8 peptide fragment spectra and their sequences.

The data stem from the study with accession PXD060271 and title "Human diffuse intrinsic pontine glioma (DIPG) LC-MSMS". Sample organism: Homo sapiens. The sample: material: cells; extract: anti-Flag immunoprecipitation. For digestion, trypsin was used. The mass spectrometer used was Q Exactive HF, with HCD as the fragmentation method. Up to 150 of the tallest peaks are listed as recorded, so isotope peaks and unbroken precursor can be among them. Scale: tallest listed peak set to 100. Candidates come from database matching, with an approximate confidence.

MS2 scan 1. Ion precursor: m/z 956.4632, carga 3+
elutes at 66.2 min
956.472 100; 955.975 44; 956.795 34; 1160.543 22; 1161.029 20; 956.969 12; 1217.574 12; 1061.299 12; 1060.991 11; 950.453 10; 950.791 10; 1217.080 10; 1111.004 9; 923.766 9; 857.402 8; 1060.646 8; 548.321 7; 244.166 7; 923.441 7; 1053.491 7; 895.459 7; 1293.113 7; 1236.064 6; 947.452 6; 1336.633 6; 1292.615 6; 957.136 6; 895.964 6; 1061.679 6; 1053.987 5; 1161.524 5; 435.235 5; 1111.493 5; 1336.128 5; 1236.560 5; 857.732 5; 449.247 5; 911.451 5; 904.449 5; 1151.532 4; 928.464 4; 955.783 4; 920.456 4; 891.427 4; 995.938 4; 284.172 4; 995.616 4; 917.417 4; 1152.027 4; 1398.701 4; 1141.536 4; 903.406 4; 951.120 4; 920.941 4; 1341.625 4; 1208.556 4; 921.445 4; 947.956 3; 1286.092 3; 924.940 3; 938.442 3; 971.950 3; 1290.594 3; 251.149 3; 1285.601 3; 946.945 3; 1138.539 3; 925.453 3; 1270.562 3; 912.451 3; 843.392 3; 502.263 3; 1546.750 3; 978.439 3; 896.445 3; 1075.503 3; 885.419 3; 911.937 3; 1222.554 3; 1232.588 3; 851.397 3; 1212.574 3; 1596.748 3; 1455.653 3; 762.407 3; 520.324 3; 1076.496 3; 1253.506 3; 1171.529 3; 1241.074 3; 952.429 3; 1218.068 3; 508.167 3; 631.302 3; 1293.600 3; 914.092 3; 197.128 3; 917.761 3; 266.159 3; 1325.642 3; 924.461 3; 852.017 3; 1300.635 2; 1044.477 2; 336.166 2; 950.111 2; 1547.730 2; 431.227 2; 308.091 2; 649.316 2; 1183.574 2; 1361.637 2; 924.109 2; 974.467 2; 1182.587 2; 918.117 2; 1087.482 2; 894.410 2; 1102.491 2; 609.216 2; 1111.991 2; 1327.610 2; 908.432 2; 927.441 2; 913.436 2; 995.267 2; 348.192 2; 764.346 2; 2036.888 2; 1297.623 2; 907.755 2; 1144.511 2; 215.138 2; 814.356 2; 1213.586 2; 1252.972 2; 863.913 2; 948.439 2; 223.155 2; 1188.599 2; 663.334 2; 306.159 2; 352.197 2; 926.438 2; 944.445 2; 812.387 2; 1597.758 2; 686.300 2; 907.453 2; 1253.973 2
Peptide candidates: {"VPTHIVDYSEAEQTDEELREEIHK": 0.99}
What each peak is:
| m/z | ion |
|---|---|
| 197.128 | b2 |
| 266.159 | y2-H2O |
| 284.172 | y2 |
| 336.166 | int. PTH |
| 352.197 | int. THI |
| 435.235 | b4 |
| 449.247 | int. PTHI |
| 520.324 | a5 |
| 548.321 | b5 |
| 649.316 | y10++ |
| 762.407 | b7 |
| 843.392 | b15++ |
| 857.402 | y21+++ |
| 857.732 | y21+++ M+1 |
| 863.913 | y14++ |
| 907.453 | b8-H2O |
| 923.441 | y23+++ |
| 950.453 | p-H2O+++ |
| 950.791 | p-H2O+++ M+1 |
| 951.120 | p-H2O+++ M+2 |
| 971.950 | y16++ |
| 1044.477 | y17-H2O++ |
| 1053.491 | y17++ |
| 1053.987 | y17++ M+1 |
| 1111.004 | y18++ |
| 1141.536 | b10 |
| 1151.532 | y19-H2O++ |
| 1152.027 | y19-H2O++ M+1 |
| 1160.543 | y19++ |
| 1171.529 | b20++ |
| 1208.556 | y20-NH3++ |
| 1212.574 | b11 |
| 1213.586 | b11 M+1 |
| 1217.080 | y20++ |
| 1217.574 | y20++ M+1 |
| 1218.068 | y20++ M+2 |
| 1236.064 | b21++ |
| 1236.560 | b21++ M+1 |
| 1285.601 | y21++ |
| 1286.092 | y21++ M+1 |
| 1292.615 | b22++ |
| 1293.113 | b22++ M+1 |
| 1297.623 | y10 |
| 1327.610 | y22-NH3++ |
| 1336.128 | y22++ |
| 1336.633 | y22++ M+1 |
| 1341.625 | b12 |
| 1398.701 | y11 |

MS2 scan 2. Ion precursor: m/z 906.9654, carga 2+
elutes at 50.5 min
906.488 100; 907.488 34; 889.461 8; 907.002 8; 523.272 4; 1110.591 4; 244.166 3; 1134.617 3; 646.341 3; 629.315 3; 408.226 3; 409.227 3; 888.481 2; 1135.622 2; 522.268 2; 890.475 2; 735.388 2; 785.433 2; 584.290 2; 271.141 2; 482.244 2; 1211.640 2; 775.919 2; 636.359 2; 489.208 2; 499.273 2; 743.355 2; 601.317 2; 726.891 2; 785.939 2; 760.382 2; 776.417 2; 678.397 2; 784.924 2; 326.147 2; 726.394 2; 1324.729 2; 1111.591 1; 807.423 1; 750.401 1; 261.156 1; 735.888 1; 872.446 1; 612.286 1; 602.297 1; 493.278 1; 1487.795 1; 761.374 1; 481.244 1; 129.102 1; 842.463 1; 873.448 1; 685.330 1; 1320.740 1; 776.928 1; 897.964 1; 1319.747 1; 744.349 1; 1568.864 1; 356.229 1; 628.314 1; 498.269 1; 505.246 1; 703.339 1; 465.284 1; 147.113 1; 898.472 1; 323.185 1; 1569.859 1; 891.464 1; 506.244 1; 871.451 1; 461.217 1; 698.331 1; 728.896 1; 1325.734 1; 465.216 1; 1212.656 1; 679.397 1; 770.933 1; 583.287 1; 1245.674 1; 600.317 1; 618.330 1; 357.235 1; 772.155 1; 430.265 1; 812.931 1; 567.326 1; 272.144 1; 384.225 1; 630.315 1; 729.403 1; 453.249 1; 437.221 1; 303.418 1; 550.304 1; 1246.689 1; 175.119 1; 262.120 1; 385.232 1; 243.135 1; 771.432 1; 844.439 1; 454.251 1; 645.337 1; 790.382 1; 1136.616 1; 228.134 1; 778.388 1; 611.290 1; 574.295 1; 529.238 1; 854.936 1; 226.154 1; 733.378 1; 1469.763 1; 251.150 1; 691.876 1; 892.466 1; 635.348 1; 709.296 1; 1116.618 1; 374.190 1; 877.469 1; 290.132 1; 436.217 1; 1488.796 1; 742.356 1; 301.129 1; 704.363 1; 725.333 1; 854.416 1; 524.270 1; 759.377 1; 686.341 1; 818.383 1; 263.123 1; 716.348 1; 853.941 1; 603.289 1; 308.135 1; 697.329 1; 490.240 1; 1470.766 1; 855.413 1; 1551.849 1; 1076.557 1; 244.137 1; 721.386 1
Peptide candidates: {"TSHYLTPQSNHLSLSK": 0.90}
What each peak is:
| m/z | ion |
|---|---|
| 129.102 | y1-H2O |
| 147.113 | y1 |
| 308.135 | b3-H2O |
| 326.147 | b3 |
| 461.217 | a4 |
| 489.208 | b4 |
| 498.269 | y9-H2O++ |
| 574.295 | a5 |
| 584.290 | b5-H2O |
| 602.297 | b5 |
| 685.330 | b6-H2O |
| 703.339 | b6 |
| 725.333 | b13-NH3++ |
| 735.388 | y13-H2O++ |
| 735.888 | y13-H2O++ M+1 |
| 790.382 | b14++ |
| 812.931 | y14++ |
| 897.964 | p-H2O++ |
| 898.472 | p-H2O++ M+1 |
| 1110.591 | y10 |
| 1111.591 | y10 M+1 |
| 1211.640 | y11 |
| 1324.729 | y12 |
| 1325.734 | y12 M+1 |
| 1469.763 | y13-H2O |
| 1470.766 | y13-H2O M+1 |
| 1487.795 | y13 |
| 1488.796 | y13 M+1 |

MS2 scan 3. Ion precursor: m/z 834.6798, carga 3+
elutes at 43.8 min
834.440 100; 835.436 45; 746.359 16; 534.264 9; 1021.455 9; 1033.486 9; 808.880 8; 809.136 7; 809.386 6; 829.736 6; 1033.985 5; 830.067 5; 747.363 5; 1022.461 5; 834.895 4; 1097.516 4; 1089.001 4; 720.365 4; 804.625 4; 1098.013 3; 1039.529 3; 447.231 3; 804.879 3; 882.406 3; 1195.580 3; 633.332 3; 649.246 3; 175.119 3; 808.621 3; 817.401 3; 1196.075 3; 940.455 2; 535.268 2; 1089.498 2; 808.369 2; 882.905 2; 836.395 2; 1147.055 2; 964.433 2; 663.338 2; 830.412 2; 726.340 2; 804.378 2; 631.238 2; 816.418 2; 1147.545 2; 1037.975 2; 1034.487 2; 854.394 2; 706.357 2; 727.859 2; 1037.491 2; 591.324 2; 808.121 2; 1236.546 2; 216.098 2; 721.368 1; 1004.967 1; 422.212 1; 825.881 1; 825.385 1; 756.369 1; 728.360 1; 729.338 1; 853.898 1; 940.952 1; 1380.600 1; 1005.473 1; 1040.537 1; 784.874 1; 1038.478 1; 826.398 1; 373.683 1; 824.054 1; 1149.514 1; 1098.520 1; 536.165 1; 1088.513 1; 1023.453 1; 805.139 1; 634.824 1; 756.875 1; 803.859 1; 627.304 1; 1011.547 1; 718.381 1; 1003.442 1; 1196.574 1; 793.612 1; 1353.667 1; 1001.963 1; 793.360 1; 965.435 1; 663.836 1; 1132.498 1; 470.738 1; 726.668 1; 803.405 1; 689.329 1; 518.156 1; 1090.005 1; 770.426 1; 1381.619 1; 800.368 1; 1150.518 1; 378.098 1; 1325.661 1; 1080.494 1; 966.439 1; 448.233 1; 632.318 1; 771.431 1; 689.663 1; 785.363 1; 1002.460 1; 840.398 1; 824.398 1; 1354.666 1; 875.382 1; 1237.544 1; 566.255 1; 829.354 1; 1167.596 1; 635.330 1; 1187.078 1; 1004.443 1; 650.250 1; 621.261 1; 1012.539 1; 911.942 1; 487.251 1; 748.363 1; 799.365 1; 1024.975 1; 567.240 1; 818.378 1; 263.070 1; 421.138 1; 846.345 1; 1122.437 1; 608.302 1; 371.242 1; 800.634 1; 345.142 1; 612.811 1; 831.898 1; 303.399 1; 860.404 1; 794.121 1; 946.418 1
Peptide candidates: {"GTM(+15.99)DDISQEEGSSQGEDSVSGSQR": 0.99}
What each peak is:
| m/z | ion |
|---|---|
| 175.119 | y1 |
| 345.142 | int. SQE |
| 378.098 | int. M(+15.99)DD |
| 421.138 | b4 |
| 447.231 | y4 |
| 448.233 | y4 M+1 |
| 518.156 | b5-H2O |
| 534.264 | y5 |
| 535.268 | y5 M+1 |
| 536.165 | b5 |
| 566.255 | y11-H2O++ |
| 631.238 | b6-H2O |
| 633.332 | y6 |
| 649.246 | b6 |
| 650.250 | b6 M+1 |
| 720.365 | y7 |
| 721.368 | y7 M+1 |
| 946.418 | y9-H2O |
| 964.433 | y9 |
| 965.435 | y9 M+1 |
| 966.439 | y9 M+2 |
| 1003.442 | y10-H2O |
| 1004.443 | y10-H2O M+1 |
| 1021.455 | y10 |
| 1022.461 | y10 M+1 |
| 1149.514 | y11 |
| 1150.518 | y11 M+1 |
| 1236.546 | y12 |
| 1237.544 | y12 M+1 |
| 1380.600 | y14 |

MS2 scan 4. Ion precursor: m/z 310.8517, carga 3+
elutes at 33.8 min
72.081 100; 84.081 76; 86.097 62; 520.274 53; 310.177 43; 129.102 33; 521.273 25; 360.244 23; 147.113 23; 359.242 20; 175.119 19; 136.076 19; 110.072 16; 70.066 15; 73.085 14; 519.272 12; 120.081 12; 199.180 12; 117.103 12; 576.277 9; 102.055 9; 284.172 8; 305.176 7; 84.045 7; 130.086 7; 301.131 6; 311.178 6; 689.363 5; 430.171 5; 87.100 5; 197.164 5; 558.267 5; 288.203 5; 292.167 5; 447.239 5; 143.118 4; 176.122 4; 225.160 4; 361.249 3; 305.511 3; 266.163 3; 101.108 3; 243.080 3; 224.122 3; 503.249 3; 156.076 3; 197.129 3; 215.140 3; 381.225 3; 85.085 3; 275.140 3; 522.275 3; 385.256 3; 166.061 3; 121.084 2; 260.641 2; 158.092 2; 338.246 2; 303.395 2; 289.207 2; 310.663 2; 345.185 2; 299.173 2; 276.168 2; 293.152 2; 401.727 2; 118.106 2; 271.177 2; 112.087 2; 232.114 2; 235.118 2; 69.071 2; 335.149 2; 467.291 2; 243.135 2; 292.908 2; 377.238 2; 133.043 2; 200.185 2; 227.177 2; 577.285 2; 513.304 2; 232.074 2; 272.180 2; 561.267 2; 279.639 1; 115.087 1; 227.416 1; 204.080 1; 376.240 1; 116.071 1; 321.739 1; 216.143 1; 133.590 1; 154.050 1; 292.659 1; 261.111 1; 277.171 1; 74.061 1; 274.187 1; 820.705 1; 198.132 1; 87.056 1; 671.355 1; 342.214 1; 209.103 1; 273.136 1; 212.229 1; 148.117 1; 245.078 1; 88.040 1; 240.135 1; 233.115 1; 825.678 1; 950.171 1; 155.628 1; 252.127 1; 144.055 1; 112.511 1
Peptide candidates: {"KLIEYHK": 0.99}
What each peak is:
| m/z | ion |
|---|---|
| 74.061 | y1++ |
| 84.045 | Imm-E-H2O |
| 84.081 | Imm-K-NH3 |
| 85.085 | Imm-K-NH3 M+1 |
| 86.097 | Imm-L/I |
| 87.100 | Imm-L/I M+1 |
| 101.108 | a1 |
| 102.055 | Imm-E |
| 110.072 | Imm-H |
| 129.102 | y1-H2O |
| 130.086 | y1-NH3 |
| 136.076 | Imm-Y |
| 147.113 | y1 |
| 148.117 | y1 M+1 |
| 224.122 | y3++ |
| 225.160 | b2-NH3 |
| 266.163 | y2-H2O |
| 279.639 | y4-H2O++ |
| 284.172 | y2 |
| 305.176 | p-NH3+++ |
| 305.511 | p-NH3+++ M+1 |
| 338.246 | b3-NH3 |
| 345.185 | y5++ |
| 401.727 | y6++ |
| 430.171 | int. EYH |
| 447.239 | y3 |
| 467.291 | b4-NH3 |
| 558.267 | y4-H2O |
| 576.277 | y4 |
| 577.285 | y4 M+1 |
| 671.355 | y5-H2O |
| 689.363 | y5 |

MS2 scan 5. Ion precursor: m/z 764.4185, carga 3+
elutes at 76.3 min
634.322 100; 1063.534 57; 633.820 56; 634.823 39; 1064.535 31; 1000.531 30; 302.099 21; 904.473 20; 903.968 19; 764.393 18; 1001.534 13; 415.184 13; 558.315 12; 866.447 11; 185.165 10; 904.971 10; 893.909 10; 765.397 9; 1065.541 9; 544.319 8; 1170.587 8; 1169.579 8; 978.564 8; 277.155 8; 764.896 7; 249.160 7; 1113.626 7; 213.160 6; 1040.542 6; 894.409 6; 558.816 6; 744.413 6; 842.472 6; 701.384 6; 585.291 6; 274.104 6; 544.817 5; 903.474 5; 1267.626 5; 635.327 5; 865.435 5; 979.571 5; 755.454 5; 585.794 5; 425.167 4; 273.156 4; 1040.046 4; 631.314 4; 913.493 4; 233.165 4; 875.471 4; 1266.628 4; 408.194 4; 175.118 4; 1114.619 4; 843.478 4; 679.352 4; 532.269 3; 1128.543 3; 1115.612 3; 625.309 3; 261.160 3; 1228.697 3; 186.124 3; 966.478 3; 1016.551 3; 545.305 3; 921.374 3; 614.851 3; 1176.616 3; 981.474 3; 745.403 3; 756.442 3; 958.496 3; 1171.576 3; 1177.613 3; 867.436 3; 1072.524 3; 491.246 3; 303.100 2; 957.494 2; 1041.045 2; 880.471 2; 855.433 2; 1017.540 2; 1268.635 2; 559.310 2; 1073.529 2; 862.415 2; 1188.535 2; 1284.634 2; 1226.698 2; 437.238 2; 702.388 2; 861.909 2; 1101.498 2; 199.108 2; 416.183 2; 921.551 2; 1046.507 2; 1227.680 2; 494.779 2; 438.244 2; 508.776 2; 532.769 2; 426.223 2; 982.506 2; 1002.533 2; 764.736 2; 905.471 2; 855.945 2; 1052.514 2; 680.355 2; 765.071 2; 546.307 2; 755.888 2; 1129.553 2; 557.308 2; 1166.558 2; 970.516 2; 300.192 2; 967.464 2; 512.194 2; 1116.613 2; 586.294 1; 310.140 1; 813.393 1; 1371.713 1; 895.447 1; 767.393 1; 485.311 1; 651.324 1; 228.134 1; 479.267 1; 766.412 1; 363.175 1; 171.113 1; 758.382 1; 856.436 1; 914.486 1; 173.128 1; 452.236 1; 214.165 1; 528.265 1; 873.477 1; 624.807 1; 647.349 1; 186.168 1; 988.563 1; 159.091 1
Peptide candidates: {"VLSGKPPLEGHIPTWGFNSVR": 0.99}
What each peak is:
| m/z | ion |
|---|---|
| 159.091 | Imm-W |
| 175.118 | y1 |
| 185.165 | a2 |
| 186.168 | a2 M+1 |
| 213.160 | b2 |
| 214.165 | b2 M+1 |
| 273.156 | int. SGK |
| 300.192 | b3 |
| 437.238 | int. PPLE |
| 485.311 | b5 |
| 532.269 | y9++ |
| 532.769 | y9++ M+1 |
| 558.315 | b11++ |
| 558.816 | b11++ M+1 |
| 614.851 | b12++ |
| 647.349 | int. PLEGHI |
| 679.352 | y6 |
| 680.355 | y6 M+1 |
| 855.433 | y15++ |
| 865.435 | y7 |
| 895.447 | y16-NH3++ |
| 903.968 | y16++ |
| 904.473 | y16++ M+1 |
| 904.971 | y16++ M+2 |
| 905.471 | y16++ M+3 |
| 921.551 | b9 |
| 957.494 | b18-NH3++ |
| 966.478 | y8 |
| 978.564 | b10 |
| 979.571 | b10 M+1 |
| 1000.531 | b19-H2O++ |
| 1040.046 | y19++ |
| 1040.542 | y19++ M+1 |
| 1041.045 | y19++ M+2 |
| 1046.507 | y9-NH3 |
| 1063.534 | y9 |
| 1064.535 | y9 M+1 |
| 1065.541 | y9 M+2 |
| 1176.616 | y10 |
| 1177.613 | y10 M+1 |
| 1228.697 | b12 |

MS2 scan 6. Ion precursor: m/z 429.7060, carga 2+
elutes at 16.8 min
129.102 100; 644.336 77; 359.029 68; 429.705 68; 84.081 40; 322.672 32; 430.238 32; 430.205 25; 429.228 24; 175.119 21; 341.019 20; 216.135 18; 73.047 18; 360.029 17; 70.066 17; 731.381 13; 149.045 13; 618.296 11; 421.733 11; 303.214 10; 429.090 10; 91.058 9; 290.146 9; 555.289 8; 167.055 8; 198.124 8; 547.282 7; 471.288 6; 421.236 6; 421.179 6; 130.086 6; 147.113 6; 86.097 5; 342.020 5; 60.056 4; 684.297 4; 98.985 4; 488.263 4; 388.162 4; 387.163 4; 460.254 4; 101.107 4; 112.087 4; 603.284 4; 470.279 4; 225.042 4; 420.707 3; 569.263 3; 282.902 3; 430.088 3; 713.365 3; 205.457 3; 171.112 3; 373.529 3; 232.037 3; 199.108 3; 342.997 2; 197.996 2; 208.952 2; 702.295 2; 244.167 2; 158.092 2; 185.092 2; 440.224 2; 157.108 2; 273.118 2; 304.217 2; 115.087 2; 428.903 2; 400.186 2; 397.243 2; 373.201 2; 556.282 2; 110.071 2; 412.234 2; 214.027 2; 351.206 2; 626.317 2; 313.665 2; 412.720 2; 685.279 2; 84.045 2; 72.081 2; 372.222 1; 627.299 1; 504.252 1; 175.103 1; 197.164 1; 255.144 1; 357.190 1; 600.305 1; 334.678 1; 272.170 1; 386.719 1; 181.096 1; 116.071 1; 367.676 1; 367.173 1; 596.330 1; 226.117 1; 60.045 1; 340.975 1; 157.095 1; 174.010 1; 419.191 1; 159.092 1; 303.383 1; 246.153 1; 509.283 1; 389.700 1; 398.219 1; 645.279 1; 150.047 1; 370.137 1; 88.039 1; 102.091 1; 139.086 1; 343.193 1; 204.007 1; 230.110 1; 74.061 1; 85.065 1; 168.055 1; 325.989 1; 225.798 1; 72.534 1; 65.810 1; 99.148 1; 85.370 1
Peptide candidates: {"RGPEEDR": 0.90}
What each peak is:
| m/z | ion |
|---|---|
| 70.066 | Imm-P |
| 84.045 | Imm-E-H2O |
| 88.039 | Imm-D |
| 112.087 | Imm-R-NH3 |
| 157.108 | y1-H2O |
| 158.092 | y1-NH3 |
| 175.119 | y1 |
| 273.118 | y2-NH3 |
| 290.146 | y2 |
| 419.191 | y3 |
| 420.707 | p-H2O++ |
| 429.705 | p++ |
| 430.205 | p++ M+1 |
| 440.224 | b4 |
| 569.263 | b5 |
| 645.279 | y5 |
| 684.297 | b6 |
| 685.279 | y6-NH3 |
| 702.295 | y6 |

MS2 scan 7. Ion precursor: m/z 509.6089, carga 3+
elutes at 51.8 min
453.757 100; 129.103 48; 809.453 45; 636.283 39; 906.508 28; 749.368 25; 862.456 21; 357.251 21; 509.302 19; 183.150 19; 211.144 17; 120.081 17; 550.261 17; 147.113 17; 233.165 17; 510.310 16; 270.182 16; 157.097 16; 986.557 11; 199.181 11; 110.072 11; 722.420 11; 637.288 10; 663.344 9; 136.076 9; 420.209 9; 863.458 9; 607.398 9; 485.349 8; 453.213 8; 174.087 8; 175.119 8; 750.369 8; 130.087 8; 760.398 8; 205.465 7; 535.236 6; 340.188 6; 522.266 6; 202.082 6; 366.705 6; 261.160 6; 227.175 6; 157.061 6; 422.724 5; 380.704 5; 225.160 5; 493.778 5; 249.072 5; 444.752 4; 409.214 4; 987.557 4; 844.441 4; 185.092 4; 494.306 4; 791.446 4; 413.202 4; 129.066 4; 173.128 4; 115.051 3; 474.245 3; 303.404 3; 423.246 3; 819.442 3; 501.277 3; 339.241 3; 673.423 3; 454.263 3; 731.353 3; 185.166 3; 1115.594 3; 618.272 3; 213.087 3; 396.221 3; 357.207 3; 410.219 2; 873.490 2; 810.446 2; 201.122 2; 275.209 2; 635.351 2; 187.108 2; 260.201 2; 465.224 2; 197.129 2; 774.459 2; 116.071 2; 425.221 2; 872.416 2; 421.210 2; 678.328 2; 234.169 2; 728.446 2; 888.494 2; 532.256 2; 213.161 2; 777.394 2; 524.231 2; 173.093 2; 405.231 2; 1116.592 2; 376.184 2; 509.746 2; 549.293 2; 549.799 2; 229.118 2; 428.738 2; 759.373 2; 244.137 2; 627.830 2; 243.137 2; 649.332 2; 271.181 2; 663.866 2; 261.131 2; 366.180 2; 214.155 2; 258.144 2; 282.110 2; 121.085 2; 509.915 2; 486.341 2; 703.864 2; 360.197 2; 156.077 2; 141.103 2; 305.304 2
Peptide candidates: {"NSPLEPDTSTPLKK": 0.90}
What each peak is:
| m/z | ion |
|---|---|
| 129.103 | y1-H2O |
| 130.087 | y1-NH3 |
| 147.113 | y1 |
| 174.087 | a2 |
| 202.082 | b2 |
| 275.209 | y2 |
| 282.110 | b3-NH3 |
| 485.349 | y4 |
| 493.778 | y9++ |
| 524.231 | b5-NH3 |
| 549.293 | y10-H2O++ |
| 549.799 | y10-H2O++ M+1 |
| 673.423 | y6 |
| 774.459 | y7 |
| 986.557 | y9 |
| 987.557 | y9 M+1 |
| 1115.594 | y10 |
| 1116.592 | y10 M+1 |

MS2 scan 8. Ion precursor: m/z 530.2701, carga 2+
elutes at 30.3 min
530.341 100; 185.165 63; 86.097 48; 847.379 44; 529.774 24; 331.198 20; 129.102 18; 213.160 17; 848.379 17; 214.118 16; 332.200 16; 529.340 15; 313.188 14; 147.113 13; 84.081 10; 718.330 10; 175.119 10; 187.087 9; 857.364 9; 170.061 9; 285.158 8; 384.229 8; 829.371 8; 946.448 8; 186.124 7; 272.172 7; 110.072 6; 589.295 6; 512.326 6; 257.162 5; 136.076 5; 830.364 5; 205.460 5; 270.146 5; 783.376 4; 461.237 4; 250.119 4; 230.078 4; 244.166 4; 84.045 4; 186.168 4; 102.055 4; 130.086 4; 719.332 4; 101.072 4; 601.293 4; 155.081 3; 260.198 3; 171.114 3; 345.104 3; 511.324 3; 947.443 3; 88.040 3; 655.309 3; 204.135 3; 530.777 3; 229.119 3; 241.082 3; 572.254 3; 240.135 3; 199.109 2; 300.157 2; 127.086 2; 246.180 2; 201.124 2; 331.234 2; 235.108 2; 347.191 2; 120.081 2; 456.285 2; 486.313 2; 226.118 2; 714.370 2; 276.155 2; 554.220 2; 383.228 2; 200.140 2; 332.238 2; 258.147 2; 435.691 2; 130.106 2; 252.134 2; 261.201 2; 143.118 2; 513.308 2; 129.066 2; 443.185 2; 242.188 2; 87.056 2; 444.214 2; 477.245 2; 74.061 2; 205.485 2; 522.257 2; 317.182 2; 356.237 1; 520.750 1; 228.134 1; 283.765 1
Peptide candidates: {"LVEEQNAEK": 0.99}
What each peak is:
| m/z | ion |
|---|---|
| 84.045 | Imm-E-H2O |
| 84.081 | Imm-K-NH3 |
| 86.097 | Imm-L/I |
| 87.056 | Imm-N |
| 101.072 | Imm-Q |
| 102.055 | Imm-E |
| 129.102 | y1-H2O |
| 130.086 | y1-NH3 |
| 130.106 | y1-H2O M+1 |
| 147.113 | y1 |
| 185.165 | a2 |
| 186.168 | a2 M+1 |
| 201.124 | int. VE-CO |
| 213.160 | b2 |
| 229.119 | int. VE |
| 258.147 | y2-H2O |
| 276.155 | y2 |
| 347.191 | y3 |
| 443.185 | int. EQNA |
| 461.237 | y4 |
| 589.295 | y5 |
| 718.330 | y6 |
| 719.332 | y6 M+1 |
| 829.371 | y7-H2O |
| 847.379 | y7 |
| 848.379 | y7 M+1 |
| 946.448 | y8 |
| 947.443 | y8 M+1 |